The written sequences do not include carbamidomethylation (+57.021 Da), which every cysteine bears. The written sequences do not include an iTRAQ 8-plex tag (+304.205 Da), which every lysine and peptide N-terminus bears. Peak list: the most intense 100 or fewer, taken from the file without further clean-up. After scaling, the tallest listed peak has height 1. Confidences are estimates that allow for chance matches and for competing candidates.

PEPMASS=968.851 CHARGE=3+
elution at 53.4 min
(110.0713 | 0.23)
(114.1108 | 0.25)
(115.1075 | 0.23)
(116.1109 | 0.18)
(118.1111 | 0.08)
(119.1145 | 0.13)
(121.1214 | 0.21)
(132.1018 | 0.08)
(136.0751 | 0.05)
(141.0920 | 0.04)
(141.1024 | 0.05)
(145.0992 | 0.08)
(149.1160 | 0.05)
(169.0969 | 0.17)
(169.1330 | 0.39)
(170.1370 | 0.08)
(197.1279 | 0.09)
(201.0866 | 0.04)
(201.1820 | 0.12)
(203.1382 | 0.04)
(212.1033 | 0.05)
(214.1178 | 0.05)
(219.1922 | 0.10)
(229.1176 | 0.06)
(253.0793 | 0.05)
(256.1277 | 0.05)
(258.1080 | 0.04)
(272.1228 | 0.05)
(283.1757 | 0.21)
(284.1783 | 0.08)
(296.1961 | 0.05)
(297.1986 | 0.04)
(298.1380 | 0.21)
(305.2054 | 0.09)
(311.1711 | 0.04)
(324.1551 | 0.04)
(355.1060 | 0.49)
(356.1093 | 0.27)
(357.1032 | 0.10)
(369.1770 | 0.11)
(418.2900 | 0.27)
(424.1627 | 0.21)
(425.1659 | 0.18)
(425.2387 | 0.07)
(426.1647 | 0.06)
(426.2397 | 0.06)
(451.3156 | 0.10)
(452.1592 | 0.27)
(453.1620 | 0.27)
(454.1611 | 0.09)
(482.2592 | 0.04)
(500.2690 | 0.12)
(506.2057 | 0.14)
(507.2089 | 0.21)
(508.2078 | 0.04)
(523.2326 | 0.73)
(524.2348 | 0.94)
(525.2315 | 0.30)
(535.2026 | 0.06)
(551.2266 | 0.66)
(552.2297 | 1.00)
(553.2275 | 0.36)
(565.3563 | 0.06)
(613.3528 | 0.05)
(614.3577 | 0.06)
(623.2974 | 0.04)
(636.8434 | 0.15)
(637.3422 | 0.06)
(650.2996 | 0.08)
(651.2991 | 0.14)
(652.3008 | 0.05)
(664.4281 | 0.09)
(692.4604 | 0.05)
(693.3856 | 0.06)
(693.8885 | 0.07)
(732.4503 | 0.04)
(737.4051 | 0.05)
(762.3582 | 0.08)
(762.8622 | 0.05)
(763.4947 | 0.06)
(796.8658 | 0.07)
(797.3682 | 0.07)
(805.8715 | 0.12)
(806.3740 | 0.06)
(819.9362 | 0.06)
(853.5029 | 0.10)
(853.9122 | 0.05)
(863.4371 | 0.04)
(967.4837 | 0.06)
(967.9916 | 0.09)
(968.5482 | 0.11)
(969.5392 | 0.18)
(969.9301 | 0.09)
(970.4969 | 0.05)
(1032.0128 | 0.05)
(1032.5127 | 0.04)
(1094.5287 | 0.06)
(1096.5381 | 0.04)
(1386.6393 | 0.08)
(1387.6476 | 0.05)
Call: LSNICSDYEHSLYVNLLQK - probable, 90%
Chemical formula: C115[13C]14H206N32[15N]2O39S; Calculated mass: 2903.5313 Da; Bonds covered: 8 of 18; Order not fixed by the main ion series: S2-I4, C5-D7, Y8-E9, L12-L16, L17-Q18
Fragment assignments: [(451.3156, "y_1"), (692.4604, "y_3"), (418.2900, "b_1"), (732.4503, "b_4"), (1094.5287, "b_7"), (1386.6393, "b_9"), (762.3582, "b_10++"), (805.8715, "b_11++"), (796.8658, "b_11-H2O++"), (853.9122, "b_12-NH3++"), (110.0713, "imm H"), (136.0751, "imm Y"), (114.1108, "reporter"), (115.1075, "reporter"), (116.1109, "reporter"), (118.1111, "reporter"), (119.1145, "reporter"), (121.1214, "reporter"), (762.8622, "b_10++ 13C"), (797.3682, "b_11-H2O++ 13C"), (806.3740, "b_11++ 13C"), (1387.6476, "b_9 13C")]

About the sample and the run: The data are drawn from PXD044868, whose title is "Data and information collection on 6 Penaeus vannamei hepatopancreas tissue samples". The sample analysed here came from Penaeus vannamei. Conditions of this sample: material: hepatopancreas; treatment: white spot syndrome virus infection; time: 12 h post infection. The peptides result from digestion with trypsin. Spectra were acquired on Q Exactive HF.